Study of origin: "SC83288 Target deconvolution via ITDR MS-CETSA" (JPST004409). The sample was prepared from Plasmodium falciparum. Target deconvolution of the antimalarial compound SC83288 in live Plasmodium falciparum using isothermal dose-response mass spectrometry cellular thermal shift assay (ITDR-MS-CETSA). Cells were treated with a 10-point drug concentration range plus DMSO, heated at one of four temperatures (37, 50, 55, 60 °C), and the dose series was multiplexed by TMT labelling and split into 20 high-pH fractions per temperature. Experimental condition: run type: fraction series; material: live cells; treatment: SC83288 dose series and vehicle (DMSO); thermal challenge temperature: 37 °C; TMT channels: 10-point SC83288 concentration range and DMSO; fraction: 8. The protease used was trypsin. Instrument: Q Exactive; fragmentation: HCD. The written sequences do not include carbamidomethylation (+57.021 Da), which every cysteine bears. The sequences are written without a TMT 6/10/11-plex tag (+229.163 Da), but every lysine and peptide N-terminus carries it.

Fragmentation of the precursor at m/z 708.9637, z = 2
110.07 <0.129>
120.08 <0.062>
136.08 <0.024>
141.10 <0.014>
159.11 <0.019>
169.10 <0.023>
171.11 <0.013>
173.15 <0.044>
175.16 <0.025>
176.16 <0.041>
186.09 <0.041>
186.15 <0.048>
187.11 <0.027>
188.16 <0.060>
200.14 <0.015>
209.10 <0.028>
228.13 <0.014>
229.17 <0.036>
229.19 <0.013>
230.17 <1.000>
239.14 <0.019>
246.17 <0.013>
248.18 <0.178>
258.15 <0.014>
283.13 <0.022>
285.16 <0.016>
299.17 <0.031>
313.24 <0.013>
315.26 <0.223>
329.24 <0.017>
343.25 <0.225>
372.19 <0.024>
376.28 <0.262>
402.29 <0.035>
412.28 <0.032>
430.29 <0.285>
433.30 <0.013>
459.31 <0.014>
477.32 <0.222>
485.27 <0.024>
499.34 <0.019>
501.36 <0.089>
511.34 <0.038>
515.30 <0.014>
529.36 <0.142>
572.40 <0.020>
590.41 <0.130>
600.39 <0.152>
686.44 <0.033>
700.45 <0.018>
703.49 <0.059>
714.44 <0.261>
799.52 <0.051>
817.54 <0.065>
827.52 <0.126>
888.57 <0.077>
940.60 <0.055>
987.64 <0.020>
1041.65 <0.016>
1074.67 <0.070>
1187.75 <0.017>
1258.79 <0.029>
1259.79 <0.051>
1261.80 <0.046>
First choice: ISVANLLTK, 99%
Chemical formula: C59[13C]8H119N13[15N]2O17
Calculated monoisotopic mass: 1415.9117 Da
Error: +0.8 ppm
Share of listed intensity explained: 80%
Bonds covered: 8 of 8
Source protein: Rhoptry neck protein 3 (PF3D7_1252100, Q8I4R5)
Residues: 441-449
Taxon: Plasmodium falciparum
Observed mass: 1415.913 Da
Order taken from the database: none
Fragment matches: tag ion = 230.17, b(2) = 430.29, y(1) = 376.28, b(5) = 714.44, b(1) = 343.25, a(1) = 315.26, y(2) = 477.32, b(4) = 600.39, b(3) = 529.36, y(3) = 590.41, b(6) = 827.52, a(3) = 501.36, y(6) = 888.57, y(8) = 1074.67, y(5) = 817.54, y(4) = 703.49, b(7) = 940.60, y(5)-H2O = 799.52, internal AN = 186.09, b(3)-H2O = 511.34, a(2) = 402.29, a(5) = 686.44, b(2)-H2O = 412.28, internal ANL = 299.17, internal SV = 187.11, internal SVAN = 372.19, internal SV-H2O = 169.10, y(7) = 987.64, y(3)-H2O = 572.40, internal SV-CO = 159.11, parent-NH3(2+) = 700.45, b(8) = 1041.65, internal VAN = 285.16, internal NL-CO = 200.14, internal NL = 228.13, y(2)-H2O = 459.31, internal SVA = 258.15, internal VA = 171.11